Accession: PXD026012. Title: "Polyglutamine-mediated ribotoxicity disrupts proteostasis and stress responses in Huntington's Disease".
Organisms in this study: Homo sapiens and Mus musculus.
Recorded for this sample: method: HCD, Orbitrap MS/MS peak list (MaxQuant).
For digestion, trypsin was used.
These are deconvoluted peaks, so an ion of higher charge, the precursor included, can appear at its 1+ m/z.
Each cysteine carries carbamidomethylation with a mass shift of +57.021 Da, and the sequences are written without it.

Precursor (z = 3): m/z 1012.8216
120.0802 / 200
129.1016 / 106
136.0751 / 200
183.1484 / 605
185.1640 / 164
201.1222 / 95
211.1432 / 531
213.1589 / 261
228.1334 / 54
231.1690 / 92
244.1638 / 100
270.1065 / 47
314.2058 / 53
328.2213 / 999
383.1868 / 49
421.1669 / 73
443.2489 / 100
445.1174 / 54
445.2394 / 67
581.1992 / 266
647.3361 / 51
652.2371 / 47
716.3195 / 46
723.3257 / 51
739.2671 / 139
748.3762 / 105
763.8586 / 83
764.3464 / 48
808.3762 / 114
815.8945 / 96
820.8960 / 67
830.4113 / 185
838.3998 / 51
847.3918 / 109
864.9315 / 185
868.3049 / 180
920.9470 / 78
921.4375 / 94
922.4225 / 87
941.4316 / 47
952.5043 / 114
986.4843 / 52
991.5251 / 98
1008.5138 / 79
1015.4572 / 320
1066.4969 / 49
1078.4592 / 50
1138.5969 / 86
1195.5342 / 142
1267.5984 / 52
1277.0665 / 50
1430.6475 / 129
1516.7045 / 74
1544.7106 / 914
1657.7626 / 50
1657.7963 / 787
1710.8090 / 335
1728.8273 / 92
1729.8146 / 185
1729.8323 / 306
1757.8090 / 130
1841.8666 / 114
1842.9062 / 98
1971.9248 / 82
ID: IVTSTYKGGTGDSYNLAIESACTFGDPIV (confidence 99%)
Modified residues: only the fixed ones
Backbone bonds with an ion: 16 of 28
Neutral mass: 3035.443 Da
Residues whose order the peaks leave open: I1-V2, S4-T10, D12-S13, S20-C22, F24-G25, I28-V29
Annotation: 120.0802 imm. F, 136.0751 imm. Y, 183.1484 int(PI-CO), 185.1640 a(2)+, 201.1222 int(VT), 211.1432 int(PI), 213.1589 b(2)+, 228.1334 int(NL), 231.1690 y(2)+, 270.1065 int(GDP), 314.2058 b(3)+, 328.2213 y(3)+, 421.1669 int(TFGD), 443.2489 y(4)+, 445.2394 b(9)-H2O++, 647.3361 y(6)+, 748.3762 y(7)+, 763.8586 b(15)-H2O++, 764.3464 b(15)-NH3++, 820.8960 b(16)-NH3++, 864.9315 b(17)++, 1008.5138 b(10)+, 1066.4969 y(10)+, 1195.5342 y(11)+, 1267.5984 b(13)+, 1430.6475 b(14)+, 1544.7106 b(15)+, 1657.7963 b(16)+, 1710.8090 b(17)-H2O+, 1728.8273 b(17)+, 1971.9248 y(18)+